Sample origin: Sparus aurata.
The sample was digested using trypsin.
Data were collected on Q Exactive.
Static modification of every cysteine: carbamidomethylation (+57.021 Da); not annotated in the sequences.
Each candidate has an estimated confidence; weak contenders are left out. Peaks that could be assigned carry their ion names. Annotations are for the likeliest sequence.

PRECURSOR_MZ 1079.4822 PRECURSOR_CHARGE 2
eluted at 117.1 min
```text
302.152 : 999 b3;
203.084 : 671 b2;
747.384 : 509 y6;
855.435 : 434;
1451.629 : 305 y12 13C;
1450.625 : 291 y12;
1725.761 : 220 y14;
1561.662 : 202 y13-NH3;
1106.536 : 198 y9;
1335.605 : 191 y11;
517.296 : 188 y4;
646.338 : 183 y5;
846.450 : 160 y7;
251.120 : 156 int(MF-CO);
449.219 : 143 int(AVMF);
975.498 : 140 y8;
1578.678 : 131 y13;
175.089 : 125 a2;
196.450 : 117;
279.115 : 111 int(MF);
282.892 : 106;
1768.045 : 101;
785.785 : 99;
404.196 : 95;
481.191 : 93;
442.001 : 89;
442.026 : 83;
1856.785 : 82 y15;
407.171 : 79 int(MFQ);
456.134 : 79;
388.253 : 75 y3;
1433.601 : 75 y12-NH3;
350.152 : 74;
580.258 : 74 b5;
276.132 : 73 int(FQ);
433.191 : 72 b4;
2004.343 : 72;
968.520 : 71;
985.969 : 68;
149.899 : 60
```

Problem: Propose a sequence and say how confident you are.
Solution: MAVMFQDNDMEVTEEQLK
Probability: 99%